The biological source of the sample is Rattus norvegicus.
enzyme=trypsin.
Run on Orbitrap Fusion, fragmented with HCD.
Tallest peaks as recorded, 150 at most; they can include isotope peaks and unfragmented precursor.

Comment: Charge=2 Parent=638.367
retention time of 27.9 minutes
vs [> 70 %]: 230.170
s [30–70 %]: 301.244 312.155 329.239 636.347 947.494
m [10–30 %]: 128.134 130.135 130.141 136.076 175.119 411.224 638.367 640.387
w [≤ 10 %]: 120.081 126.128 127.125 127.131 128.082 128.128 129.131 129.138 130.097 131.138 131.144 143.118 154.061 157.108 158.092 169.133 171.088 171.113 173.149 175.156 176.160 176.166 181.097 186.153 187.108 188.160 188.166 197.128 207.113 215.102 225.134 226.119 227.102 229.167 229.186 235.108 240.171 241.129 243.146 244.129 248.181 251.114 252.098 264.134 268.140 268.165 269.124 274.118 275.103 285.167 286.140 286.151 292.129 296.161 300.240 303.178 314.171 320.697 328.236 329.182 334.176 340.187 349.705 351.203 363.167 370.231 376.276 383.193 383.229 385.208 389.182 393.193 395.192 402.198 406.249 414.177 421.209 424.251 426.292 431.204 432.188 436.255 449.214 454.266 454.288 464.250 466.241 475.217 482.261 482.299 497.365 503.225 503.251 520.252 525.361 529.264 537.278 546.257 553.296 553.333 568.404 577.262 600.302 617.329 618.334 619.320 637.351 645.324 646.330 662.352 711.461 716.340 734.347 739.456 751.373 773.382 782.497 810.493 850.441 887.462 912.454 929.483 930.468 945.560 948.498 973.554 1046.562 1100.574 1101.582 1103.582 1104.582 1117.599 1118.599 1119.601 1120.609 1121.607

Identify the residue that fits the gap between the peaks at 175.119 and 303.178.
Delta = 128.059; match: glutamine (Q) (residue mass 128.059).

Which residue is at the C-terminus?
R, arginine.

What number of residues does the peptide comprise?
Peptide length = 9 residues.

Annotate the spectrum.
y1 +R (175.119), y2 +Q (303.178), y3 +Y (466.241), y4 +A (537.278), y5 +V (636.347), y6 +D (751.373), y7 +V (850.441), y8 +P (947.494), b1 +[TMT6plex]-V (329.239), b2 +P (426.292), b3 +V (525.361), b4 +D (640.387), b5 +V (739.456), b6 +A (810.493), b7 +Y (973.554), y1-H2O (157.108), y1-NH3 (158.092), y2-H2O (285.167), y2-NH3 (286.151), y3-NH3 (449.214), y4-NH3 (520.252), y5-NH3 (619.320), y6-NH3 (734.347), y8-H2O (929.483), y8-NH3 (930.468), a1 (301.244), a3 (497.365), a5 (711.461), a6 (782.497), a7 (945.560), p++ (638.367), internal VA-CO (143.118), internal PV-CO (169.133), internal VA (171.113), internal VD-CO (187.108), internal PV (197.128), internal AY-CO (207.113), internal VD (215.102), internal AY (235.108), internal YQ-CO (264.134), internal DVA (286.140), internal YQ (292.129), internal PVD (312.155), internal VDV (314.171), internal VAY (334.176), internal AYQ (363.167), internal VDVA (385.208), internal PVDV (411.224), internal PVDVA (482.261), internal PVDVAY (645.324), Imm-Y (136.076), intact tag (230.170), reporter (126.128), reporter (127.125), reporter (127.131), reporter (128.128), reporter (128.134), reporter (129.131), reporter (129.138), reporter (130.135), reporter (130.141), reporter (131.138), reporter (131.144), y5 isotope (637.351), internal PVDVAY isotope (646.330), y8 isotope (948.498)

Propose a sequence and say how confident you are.
[TMT6plex]-VPVDVAYQR
ID confidence: 0.99